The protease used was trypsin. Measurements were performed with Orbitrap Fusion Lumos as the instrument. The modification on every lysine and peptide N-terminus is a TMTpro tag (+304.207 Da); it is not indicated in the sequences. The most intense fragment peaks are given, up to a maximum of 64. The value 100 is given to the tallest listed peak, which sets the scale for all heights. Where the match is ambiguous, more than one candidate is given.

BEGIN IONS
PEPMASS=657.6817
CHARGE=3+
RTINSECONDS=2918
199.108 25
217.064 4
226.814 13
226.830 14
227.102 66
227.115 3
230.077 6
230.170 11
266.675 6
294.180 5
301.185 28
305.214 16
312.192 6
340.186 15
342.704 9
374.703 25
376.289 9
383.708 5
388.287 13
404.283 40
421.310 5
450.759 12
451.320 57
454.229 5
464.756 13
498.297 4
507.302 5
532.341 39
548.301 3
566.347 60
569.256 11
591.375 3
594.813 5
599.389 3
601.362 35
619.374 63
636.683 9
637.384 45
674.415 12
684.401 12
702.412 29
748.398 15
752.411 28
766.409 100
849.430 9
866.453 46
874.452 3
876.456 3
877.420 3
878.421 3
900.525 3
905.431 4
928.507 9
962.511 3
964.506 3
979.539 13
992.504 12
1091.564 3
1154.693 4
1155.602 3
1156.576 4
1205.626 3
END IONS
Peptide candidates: {"VQSM[+15.9949]PEINDADK": "very high"}
PTMs: oxidation on M4
Calculated monoisotopic mass: 1970.0276 Da
Precursor mass error: -2.2 ppm
Neutral mass: 1970.023 Da
Labelled peaks: y1 at 451.320; y2 at 566.347; y3 at 637.384; y4 at 752.411; y5 at 866.453; y6 at 979.539; y8 at 1205.626; b1 at 404.283; b2 at 532.341; b3 at 619.374; b4 at 766.409; b6 at 992.504; y5-NH3 at 849.430; y6-NH3 at 962.511; y8-NH3 2+ at 594.813; b3-H2O at 601.362; b4-CH4SO at 702.412; b4-H2O at 748.398; b6-CH4SO at 928.507; a1 at 376.289; a3 at 591.375; a6 at 964.506; PE-CO internal at 199.108; PE internal at 227.102; ND internal at 230.077; PEI internal at 340.186; PEIN internal at 454.229; PEIND internal at 569.256; whole tag at 305.214